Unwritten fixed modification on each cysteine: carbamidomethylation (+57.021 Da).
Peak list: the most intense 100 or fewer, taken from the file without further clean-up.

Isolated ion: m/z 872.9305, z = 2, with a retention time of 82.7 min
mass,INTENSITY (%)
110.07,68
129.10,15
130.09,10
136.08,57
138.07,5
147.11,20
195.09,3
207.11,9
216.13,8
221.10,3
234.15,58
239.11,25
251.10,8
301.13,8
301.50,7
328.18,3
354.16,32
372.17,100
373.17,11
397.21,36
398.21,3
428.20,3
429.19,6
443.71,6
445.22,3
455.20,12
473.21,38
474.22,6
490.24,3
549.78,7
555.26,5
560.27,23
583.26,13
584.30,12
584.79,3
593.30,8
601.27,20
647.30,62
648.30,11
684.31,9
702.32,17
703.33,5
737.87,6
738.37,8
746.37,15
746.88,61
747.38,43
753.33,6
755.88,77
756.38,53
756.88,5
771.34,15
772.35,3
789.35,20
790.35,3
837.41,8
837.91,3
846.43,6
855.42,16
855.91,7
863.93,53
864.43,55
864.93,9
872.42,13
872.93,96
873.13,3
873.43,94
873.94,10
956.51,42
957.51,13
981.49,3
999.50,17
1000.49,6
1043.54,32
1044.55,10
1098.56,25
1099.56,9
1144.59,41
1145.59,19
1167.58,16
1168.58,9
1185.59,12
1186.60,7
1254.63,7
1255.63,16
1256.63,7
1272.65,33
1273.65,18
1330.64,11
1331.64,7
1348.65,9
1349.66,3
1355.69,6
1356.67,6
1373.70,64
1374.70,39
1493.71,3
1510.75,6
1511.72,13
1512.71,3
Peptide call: AYHTQTSPLVSYYSK 99%
Modifications: none; Chemical formula: C80H117N19O25; Theoretical neutral mass: 1743.8468 Da; Mass error: -0.2 ppm; Share of listed intensity explained: 94%; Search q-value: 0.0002; Source protein: Adenylate kinase 2, mitochondrial (AK2, A0A8V0Z310); Location: 196-210
Peaks accounted for:
immonium H	110.07
y1-H2O	129.10
y1-NH3	130.09
immonium Y	136.08
y1	147.11
a2	207.11
y2-H2O	216.13
HT-H2O internal	221.10
y2	234.15
HT internal	239.11
SY internal	251.10
YH internal	301.13
b3-H2O	354.16
b3	372.17
b3 13C	373.17
y3	397.21
y3 13C	398.21
b8++	443.71
a4	445.22
b4-H2O	455.20
b4	473.21
b4 13C	474.22
b10++	549.78
y4	560.27
b5-H2O	583.26
b11-H2O++	584.30
b11-H2O++ 13C	584.79
b11++	593.30
b5	601.27
y5	647.30
y5 13C	648.30
b6-H2O	684.31
b6	702.32
b6 13C	703.33
y6	746.37
y13-H2O++	746.88
y13-H2O++ 13C	747.38
y13++	755.88
y13++ 13C	756.38
y13++ 13C2	756.88
b7-H2O	771.34
b7-H2O 13C	772.35
b7	789.35
b7 13C	790.35
y14++	837.41
y14++ 13C	837.91
precursor-H2O++	863.93
precursor-H2O++ 13C	864.43
precursor-H2O++ 13C2	864.93
precursor++	872.93
precursor++ 13C	873.43
precursor++ 13C2	873.94
y8	956.51
y8 13C	957.51
b9-H2O	981.49
b9	999.50
y9	1043.54
y9 13C	1044.55
b10	1098.56
b10 13C	1099.56
y10	1144.59
y10 13C	1145.59
b11-H2O	1167.58
b11-H2O 13C	1168.58
b11	1185.59
b11 13C	1186.60
y11-H2O	1254.63
y11-NH3	1255.63
y11-NH3 13C	1256.63
y11	1272.65
y11 13C	1273.65
b12-H2O	1330.64
b12-H2O 13C	1331.64
b12	1348.65
b12 13C	1349.66
y12-H2O	1355.69
y12-NH3	1356.67
y12	1373.70
y12 13C	1374.70
b13-H2O	1493.71
y13	1510.75
b13	1511.72

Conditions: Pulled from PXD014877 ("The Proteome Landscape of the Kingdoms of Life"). Recorded for this sample: organism: Gallus gallus; fraction: high-pH fraction 7. Digest: trypsin. Note that the data were acquired on Q Exactive with HCD fragmentation.